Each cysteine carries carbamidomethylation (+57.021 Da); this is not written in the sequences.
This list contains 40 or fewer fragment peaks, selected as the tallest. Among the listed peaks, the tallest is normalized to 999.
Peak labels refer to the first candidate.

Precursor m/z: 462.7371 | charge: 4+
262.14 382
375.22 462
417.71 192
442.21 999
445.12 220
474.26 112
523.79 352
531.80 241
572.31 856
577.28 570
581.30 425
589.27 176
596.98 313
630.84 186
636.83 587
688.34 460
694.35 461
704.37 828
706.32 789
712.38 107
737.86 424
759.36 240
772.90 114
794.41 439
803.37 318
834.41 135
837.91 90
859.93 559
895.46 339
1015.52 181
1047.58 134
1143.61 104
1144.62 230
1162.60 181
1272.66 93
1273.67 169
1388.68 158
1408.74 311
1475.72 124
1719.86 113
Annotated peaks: 262.14 z2 +MK; 375.22 z3 +L; 577.28 z5 +DS; 706.32 z6 +E; 834.41 z7 +K; 417.71 z7++; 474.26 z8++ +I; 523.79 z9++ +V; 581.30 z10++ +D; 630.84 z11++ +V; 704.37 z12++ +F; 772.90 z13++ +H; 442.21 c4; 589.27 c5 +F; 688.34 c6 +V; 803.37 c7 +D; 1015.52 c9 +VI; 1143.61 c10 +K; 572.31 c10++; 1272.66 c11 +E; 636.83 c11++; 694.35 c12++ +D; 737.86 c13++ +S; 794.41 c14++ +L; 859.93 c15++ +M; 1047.58 z9+H; 1162.60 z10+H; 1408.74 z12+H
Likeliest peptide: TDAHFVDVIKEDSLMK
Confidence in the match: near certain, 99%
PTMs: none; Precursor mass error: +3.1 ppm; Share of listed intensity explained: 82%; Organism: Mus musculus; Neutral mass: 1846.919 Da

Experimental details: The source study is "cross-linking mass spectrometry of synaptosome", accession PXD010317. Taxonomy: Mus musculus. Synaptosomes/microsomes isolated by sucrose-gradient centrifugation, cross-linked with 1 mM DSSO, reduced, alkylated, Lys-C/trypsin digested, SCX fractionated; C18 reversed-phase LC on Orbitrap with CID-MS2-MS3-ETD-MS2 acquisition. Sample details: run type: fraction series; strain: C57BL/6; material: cerebellum; extract: synaptosome fraction; treatment: DSSO cross-linking; fraction: SCX fraction 18. Proteolysis was carried out with trypsin. Fragment spectra were generated by ETD and measured on LTQ Orbitrap Elite.